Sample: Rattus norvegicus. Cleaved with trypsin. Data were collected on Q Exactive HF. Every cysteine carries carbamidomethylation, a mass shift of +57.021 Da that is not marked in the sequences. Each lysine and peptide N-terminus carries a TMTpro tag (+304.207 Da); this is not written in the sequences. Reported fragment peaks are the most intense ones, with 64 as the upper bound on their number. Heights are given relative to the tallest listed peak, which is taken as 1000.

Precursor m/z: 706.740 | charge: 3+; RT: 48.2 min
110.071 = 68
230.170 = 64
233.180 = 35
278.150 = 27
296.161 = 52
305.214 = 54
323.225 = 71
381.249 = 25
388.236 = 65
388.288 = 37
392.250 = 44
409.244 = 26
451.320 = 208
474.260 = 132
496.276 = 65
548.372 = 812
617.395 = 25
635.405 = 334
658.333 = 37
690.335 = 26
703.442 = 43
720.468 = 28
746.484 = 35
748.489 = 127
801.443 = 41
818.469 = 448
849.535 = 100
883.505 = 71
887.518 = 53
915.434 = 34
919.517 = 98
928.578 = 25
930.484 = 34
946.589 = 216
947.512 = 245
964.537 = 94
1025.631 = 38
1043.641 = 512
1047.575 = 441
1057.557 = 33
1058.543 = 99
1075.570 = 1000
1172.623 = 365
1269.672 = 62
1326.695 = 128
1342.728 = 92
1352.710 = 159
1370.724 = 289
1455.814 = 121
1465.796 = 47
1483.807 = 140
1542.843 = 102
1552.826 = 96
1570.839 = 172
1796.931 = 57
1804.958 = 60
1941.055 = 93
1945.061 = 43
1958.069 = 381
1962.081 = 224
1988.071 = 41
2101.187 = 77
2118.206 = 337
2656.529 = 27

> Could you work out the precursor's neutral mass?
It is 2117.198 Da, since (m/z − 1.00728) × 3 gives that value.

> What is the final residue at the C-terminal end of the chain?
Lysine, symbol K.

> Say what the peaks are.
y1 +K 451.320 | y2 +P 548.372 | y3 +S 635.405 | y4 +L 748.489 | y5 +T 849.535 | y6 +P 946.589 | y7 +P 1043.641 | b3 +RLE 703.442 | b4 +D 818.469 | b5 +E 947.512 | b5²⁺ 474.260 | b6 +Q 1075.570 | b7 +P 1172.623 | b8 +P 1269.672 | b9 +T 1370.724 | b10 +L 1483.807 | b11 +S 1570.839 | y3-H2O 617.395 | y6-H2O 928.578 | y7-H2O 1025.631 | b4-NH3 801.443 | b5-NH3 930.484 | b6-H2O 1057.557 | b6-NH3 1058.543 | b9-H2O 1352.710 | b10-H2O 1465.796 | b11-H2O 1552.826 | a5 919.517 | a6 1047.575 | a9 1342.728 | a10 1455.814 | a11 1542.843 | p 2118.206 | internal-PPT-H2O 278.150 | internal-PPT 296.161 | internal-PPTL 409.244 | internal-PPTLS 496.276 | cleaved tag 305.214

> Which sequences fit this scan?
RLEDEQPPTLSPK
Conf.: near certain
Competing matches: none in contention

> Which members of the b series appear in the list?
b3, b4, b5, b6, b7, b8, b9, b10 and b11.

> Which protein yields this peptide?
Calcium-activated potassium channel subunit alpha-1 (Kcnma1, Q62976), residues 702 to 714.

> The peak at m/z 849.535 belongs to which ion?
Identity of m/z 849.535: y5 - the last 5 residues (TLSPK), charge 1+.